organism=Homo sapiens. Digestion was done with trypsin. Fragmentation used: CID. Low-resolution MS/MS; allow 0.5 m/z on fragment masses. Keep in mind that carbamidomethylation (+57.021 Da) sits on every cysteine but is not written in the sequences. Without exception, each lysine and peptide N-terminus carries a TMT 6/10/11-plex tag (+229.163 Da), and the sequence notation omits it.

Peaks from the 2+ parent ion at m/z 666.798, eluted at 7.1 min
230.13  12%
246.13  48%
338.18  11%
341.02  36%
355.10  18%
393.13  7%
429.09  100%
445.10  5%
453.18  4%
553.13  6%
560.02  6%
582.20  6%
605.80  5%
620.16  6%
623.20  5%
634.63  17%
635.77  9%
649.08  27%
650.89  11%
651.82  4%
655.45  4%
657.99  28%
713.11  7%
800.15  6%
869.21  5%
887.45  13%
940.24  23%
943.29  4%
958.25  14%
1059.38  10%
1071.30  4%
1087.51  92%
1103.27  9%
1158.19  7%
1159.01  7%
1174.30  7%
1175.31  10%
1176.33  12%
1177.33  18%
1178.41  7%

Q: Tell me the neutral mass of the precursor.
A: 1331.581 Da, which is the difference m/z − 1.00728 multiplied by 2.

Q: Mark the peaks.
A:
  246.13 y2 +AR
  620.16 y6
  940.24 y8 +CC
  393.13 b1 +Y
  553.13 b2 +C
  713.11 b3 +C
  800.15 b4 +S
  887.45 b5 +S
  958.25 b6 +A
  1087.51 b7 +E
  1158.19 b8 +A
  429.09 y4-NH3
  869.21 b5-H2O
  1059.38 a7
  657.99 precursor-H2O^2+

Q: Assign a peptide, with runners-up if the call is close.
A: YCCSSAEAR - 99%

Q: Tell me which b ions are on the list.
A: b1, b2, b3, b4, b5, b6, b7 and b8.

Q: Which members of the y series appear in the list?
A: y2, y6 and y8.

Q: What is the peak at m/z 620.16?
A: The ion y6 gives the peak at m/z 620.16; it corresponds to the last 6 residues (SSAEAR), charge 1+.